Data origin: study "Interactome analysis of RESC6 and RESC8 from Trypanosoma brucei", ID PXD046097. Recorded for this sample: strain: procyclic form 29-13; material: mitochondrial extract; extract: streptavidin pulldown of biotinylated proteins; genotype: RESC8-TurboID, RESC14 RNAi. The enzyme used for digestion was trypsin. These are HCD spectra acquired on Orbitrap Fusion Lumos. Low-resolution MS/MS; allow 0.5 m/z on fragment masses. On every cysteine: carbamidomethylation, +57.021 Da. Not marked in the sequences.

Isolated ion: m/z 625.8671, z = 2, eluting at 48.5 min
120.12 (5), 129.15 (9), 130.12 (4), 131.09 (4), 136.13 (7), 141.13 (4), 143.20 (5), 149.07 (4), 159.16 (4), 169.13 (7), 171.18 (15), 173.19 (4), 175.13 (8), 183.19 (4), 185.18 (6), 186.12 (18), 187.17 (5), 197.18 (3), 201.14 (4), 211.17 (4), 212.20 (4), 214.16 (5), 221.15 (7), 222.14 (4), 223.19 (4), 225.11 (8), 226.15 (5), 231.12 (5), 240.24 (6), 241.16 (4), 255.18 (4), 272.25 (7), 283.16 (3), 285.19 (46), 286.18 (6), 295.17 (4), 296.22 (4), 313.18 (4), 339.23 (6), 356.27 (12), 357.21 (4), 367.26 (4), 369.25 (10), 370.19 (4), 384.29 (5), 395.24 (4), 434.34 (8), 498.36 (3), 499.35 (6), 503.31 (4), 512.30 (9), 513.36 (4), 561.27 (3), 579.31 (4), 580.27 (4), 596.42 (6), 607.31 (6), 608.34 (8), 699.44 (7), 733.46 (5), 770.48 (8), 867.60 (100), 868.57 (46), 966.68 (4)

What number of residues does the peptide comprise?
A total of 12 residues.

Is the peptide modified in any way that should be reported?
None to report.

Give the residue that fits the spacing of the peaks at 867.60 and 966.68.
Gap of 99.08 observed, consistent with residue mass 99.07 for valine (V).

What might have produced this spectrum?
1. VANVPASLLNPR	99%

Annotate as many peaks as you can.
143.20 → a(2)
171.18 → b(2)
175.13 → y(1)
255.18 → y(2)-NH3
272.25 → y(2)
285.19 → b(3)
356.27 → a(4)
367.26 → b(4)-NH3
369.25 → y(3)-NH3
370.19 → y(3)-NH3 M+1
384.29 → b(4)
434.34 → y(8)++
499.35 → y(4)
699.44 → y(6)
770.48 → y(7)
867.60 → y(8)
868.57 → y(8) M+1
966.68 → y(9)

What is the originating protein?
phosphoenolpyruvate carboxykinase (ATP) (28H13.455, Q586V2), residues 465 to 476.

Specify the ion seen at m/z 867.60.
The ion y(8) accounts for m/z 867.60: the last 8 residues (PASLLNPR), charge 1+.

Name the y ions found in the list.
y1, y2, y4, y6, y7, y8 and y9.

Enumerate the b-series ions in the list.
b2, b3 and b4.